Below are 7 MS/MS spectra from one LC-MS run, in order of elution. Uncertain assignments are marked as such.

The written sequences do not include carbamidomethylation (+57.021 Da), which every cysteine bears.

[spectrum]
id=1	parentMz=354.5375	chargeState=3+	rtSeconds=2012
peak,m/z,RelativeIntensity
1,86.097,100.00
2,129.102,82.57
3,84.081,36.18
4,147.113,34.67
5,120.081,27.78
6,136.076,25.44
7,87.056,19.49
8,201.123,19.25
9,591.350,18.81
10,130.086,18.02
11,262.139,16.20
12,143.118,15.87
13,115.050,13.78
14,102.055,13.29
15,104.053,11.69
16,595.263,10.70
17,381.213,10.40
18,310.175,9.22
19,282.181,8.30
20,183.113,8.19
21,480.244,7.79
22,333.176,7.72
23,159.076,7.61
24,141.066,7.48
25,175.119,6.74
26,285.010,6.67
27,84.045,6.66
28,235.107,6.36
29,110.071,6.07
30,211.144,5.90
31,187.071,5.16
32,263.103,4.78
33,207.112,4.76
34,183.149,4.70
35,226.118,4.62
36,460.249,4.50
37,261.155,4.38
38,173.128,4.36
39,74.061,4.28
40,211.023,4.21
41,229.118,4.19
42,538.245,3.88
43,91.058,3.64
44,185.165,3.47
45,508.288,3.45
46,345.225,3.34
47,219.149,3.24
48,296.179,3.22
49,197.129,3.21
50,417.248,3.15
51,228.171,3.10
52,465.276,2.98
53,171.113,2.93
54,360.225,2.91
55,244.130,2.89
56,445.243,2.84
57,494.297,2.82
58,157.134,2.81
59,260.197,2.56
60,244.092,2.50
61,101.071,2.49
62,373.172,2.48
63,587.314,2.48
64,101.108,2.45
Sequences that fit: {"GGEVKPLAYK": "secure, 98%"}
Modified residues: none
Matched intensity: 61%
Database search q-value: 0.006
Observed mass: 1060.591 Da
Marked peaks: 86.097 (imm. L/I), 129.102 (y1-H2O), 84.081 (imm. K-NH3), 147.113 (y1), 136.076 (imm. Y), 87.056 (a2), 591.350 (y5), 130.086 (y1-NH3), 115.050 (b2), 102.055 (imm. E), 381.213 (y3), 310.175 (y2), 282.181 (int(PLA)), 84.045 (imm. E-H2O), 74.061 (y1 2+), 296.179 (y5 2+), 465.276 (y8-H2O 2+), 360.225 (y6 2+), 445.243 (int(PLAY)), 494.297 (y4), 244.092 (b3), 101.108 (imm. K)

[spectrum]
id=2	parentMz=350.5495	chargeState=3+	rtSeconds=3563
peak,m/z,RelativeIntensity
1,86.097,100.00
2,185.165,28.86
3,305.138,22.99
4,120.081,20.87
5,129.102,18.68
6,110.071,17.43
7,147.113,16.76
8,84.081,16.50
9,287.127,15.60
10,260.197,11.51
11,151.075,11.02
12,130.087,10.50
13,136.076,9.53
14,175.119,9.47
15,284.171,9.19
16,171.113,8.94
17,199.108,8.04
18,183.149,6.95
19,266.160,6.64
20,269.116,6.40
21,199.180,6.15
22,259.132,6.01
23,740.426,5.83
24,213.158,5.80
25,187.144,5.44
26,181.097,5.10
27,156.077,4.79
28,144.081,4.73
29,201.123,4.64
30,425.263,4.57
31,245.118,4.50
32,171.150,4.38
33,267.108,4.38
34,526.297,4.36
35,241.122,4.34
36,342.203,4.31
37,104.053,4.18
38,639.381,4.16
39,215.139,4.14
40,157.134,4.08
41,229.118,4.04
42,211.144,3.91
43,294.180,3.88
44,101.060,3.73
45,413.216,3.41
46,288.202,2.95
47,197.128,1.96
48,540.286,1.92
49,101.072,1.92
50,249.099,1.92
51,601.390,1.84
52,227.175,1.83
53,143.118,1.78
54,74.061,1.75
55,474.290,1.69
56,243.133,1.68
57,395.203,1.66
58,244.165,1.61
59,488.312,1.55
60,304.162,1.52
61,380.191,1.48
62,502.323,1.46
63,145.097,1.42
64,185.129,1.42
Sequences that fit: {"VLPTILEHK": "secure, 98%"}
Modified residues: none
Matched intensity: 62%
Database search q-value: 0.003
Observed mass: 1048.627 Da
Marked peaks: 86.097 (imm. L/I), 185.165 (a2), 129.102 (y1-H2O), 110.071 (imm. H), 147.113 (y1), 84.081 (imm. K-NH3), 130.087 (y1-NH3), 284.171 (y2), 171.113 (int(PT-CO)), 199.108 (int(PT)), 183.149 (int(LP-CO)), 266.160 (y2-H2O), 199.180 (int(IL-CO)), 740.426 (y6), 213.158 (b2), 187.144 (int(TI-CO)), 181.097 (int(PT-H2O)), 267.108 (int(EH)), 526.297 (y4), 639.381 (y5), 215.139 (int(TI)), 211.144 (int(LP)), 413.216 (y3), 197.128 (int(TI-H2O)), 249.099 (int(EH-H2O)), 227.175 (int(IL)), 74.061 (y1 2+), 243.133 (int(LE)), 395.203 (y3-H2O), 380.191 (int(LEH))

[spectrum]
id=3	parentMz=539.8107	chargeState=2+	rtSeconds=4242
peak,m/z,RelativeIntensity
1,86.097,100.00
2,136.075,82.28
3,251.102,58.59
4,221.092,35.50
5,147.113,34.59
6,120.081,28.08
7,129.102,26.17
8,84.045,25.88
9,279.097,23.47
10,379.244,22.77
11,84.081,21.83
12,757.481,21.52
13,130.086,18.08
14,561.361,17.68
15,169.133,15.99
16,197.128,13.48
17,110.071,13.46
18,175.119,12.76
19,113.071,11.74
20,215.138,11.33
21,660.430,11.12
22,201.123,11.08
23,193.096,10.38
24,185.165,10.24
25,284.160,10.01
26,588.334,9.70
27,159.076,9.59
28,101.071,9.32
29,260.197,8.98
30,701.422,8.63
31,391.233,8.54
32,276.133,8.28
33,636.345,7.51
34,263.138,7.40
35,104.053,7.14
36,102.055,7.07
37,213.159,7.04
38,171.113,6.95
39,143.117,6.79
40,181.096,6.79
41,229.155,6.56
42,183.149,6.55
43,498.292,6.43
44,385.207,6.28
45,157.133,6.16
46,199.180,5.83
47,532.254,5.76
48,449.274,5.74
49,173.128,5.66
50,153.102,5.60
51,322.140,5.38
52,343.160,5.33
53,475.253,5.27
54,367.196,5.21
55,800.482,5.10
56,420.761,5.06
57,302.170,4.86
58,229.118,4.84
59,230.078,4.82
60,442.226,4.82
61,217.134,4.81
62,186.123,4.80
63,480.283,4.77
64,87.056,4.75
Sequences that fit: unknown
Observed mass: 1077.607 Da

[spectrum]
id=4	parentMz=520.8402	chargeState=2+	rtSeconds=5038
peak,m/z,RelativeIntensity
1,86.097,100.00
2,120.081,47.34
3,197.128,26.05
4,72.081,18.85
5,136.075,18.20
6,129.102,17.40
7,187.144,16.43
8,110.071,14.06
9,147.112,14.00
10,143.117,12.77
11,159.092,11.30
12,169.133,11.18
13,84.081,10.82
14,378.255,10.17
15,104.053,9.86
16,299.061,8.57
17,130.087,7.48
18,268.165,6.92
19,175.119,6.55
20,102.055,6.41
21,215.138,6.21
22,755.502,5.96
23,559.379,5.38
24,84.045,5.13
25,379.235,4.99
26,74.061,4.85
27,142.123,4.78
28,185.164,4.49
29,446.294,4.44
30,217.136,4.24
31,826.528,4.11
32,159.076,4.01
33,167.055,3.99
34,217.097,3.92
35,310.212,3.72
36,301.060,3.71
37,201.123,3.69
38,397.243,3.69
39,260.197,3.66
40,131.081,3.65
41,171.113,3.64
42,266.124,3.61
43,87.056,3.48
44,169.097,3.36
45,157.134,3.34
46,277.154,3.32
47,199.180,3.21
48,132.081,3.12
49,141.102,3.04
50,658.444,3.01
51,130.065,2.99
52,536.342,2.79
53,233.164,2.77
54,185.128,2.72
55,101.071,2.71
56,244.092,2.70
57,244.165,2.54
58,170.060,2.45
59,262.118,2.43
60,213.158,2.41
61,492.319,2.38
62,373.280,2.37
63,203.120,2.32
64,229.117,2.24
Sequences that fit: no reliable match
Observed mass: 1039.666 Da

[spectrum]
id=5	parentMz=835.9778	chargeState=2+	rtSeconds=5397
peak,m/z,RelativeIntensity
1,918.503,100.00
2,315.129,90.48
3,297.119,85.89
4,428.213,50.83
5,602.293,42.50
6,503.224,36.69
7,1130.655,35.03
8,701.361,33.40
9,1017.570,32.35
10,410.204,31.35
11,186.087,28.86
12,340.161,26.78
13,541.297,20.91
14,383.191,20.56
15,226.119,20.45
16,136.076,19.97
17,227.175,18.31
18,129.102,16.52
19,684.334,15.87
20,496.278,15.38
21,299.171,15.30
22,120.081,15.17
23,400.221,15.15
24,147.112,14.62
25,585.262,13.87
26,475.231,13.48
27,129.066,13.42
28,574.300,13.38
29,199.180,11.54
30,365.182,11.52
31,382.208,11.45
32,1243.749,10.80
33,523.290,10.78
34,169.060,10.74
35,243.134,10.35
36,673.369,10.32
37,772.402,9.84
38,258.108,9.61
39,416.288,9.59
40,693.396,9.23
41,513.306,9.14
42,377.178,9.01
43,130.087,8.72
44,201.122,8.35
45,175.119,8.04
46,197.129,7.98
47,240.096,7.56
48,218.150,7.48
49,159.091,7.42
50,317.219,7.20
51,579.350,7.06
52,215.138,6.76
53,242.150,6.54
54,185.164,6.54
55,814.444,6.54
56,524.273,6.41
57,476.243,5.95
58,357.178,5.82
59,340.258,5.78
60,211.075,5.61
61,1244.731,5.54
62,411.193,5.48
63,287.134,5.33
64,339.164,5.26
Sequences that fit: no peptide assigned
Observed mass: 1669.941 Da

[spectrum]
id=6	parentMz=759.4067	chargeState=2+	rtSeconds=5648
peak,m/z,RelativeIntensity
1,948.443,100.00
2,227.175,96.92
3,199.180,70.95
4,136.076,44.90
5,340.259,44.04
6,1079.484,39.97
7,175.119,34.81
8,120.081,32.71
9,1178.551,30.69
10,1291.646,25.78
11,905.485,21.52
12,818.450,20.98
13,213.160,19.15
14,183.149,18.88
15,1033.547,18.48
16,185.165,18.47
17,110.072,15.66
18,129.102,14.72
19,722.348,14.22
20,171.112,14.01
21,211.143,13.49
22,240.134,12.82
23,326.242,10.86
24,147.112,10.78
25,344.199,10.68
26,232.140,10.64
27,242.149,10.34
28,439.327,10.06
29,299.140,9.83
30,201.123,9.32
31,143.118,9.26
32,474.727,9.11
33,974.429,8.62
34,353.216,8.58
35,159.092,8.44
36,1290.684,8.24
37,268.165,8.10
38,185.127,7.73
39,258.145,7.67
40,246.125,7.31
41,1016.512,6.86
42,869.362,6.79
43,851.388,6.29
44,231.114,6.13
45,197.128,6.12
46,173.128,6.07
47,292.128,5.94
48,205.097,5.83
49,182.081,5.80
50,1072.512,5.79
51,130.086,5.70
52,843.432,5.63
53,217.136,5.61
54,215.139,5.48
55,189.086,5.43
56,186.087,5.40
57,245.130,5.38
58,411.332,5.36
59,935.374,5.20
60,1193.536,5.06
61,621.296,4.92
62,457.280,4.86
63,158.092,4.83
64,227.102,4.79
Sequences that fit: {"LIIVMPDTMSIER": "probable, 90%"}
Modified residues: none
Matched intensity: 55%
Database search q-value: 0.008
Observed mass: 1516.799 Da
Marked peaks: 948.443 (y8), 227.175 (b2), 199.180 (a2), 340.259 (b3), 1079.484 (y9), 175.119 (y1), 1178.551 (y10), 1291.646 (y11), 213.160 (int(IV)), 185.165 (int(IV-CO)), 326.242 (int(IIV)), 344.199 (int(IVM)), 439.327 (b4), 201.123 (int(SI)), 474.727 (y8 2+), 851.388 (y7), 231.114 (int(VM)), 173.128 (int(SI-CO)), 411.332 (a4), 457.280 (int(IIVM)), 158.092 (y1-NH3)
Another precursor seems to contribute: LLGSIQSPITNFAR (2+), giving 818.450 (y7), 905.485 (y8), 1033.547 (y9), 1290.684 (y12)

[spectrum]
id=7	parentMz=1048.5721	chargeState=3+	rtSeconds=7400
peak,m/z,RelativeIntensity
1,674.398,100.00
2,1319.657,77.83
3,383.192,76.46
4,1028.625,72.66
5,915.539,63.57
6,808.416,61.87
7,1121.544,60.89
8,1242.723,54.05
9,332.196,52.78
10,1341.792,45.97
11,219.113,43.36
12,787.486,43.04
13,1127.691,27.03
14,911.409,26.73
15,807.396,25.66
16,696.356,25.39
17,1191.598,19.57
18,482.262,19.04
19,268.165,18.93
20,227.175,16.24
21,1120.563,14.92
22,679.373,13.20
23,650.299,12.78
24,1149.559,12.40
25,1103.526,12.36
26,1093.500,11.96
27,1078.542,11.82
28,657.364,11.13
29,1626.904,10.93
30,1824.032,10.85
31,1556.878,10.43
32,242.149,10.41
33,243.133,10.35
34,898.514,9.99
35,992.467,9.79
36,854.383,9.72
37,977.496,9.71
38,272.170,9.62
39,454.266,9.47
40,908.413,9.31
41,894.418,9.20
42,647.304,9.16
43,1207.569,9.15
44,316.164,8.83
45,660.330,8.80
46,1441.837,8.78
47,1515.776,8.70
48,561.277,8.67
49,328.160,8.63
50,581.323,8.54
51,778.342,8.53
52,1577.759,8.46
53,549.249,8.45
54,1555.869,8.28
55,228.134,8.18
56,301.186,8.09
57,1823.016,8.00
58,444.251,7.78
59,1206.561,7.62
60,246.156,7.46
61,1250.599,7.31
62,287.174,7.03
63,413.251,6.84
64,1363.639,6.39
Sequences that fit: unassigned
Observed mass: 3142.694 Da

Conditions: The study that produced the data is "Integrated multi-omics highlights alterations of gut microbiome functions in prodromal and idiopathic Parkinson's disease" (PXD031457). Conditions of this sample: organism: human gut metagenome; material: feces. Digestion of the proteins employed trypsin. The experiment used Q Exactive HF as its mass spectrometer.